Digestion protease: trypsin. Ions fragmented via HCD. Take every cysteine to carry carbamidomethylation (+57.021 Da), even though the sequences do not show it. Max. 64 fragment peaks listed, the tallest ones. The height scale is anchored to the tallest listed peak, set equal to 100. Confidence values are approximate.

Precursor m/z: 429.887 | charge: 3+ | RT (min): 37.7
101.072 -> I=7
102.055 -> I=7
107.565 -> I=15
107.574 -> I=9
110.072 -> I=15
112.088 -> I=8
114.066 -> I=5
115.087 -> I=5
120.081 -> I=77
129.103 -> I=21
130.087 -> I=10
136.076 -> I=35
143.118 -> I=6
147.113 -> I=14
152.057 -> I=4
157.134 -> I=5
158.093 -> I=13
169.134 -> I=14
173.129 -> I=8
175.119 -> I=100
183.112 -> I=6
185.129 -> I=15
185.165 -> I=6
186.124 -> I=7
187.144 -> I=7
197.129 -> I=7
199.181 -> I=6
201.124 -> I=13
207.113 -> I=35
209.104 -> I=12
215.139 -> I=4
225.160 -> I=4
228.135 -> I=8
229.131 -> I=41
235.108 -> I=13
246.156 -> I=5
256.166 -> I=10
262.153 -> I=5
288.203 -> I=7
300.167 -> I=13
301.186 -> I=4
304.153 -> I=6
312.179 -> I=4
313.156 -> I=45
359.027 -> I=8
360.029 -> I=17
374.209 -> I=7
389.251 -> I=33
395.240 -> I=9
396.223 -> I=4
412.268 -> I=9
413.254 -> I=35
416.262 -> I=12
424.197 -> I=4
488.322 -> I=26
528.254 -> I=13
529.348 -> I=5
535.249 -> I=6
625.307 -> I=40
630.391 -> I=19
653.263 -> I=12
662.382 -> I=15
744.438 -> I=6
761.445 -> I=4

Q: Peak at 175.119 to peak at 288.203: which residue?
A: Here the gap is 113.084, a match for leucine or isoleucine (L/I) with its residue mass of 113.084.

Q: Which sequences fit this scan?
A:
- AHNTNDFVTLR (high)

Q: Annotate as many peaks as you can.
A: 175.12 is y1+, 120.08 is Imm-F, 389.25 is y3+, 488.32 is y4+, 110.07 is Imm-H, 158.09 is y1-NH3+, 209.10 is b2+, 653.26 is b6+, 112.09 is Imm-R-NH3, 288.20 is y2+, 186.12 is y3-H2O++, 424.20 is b4+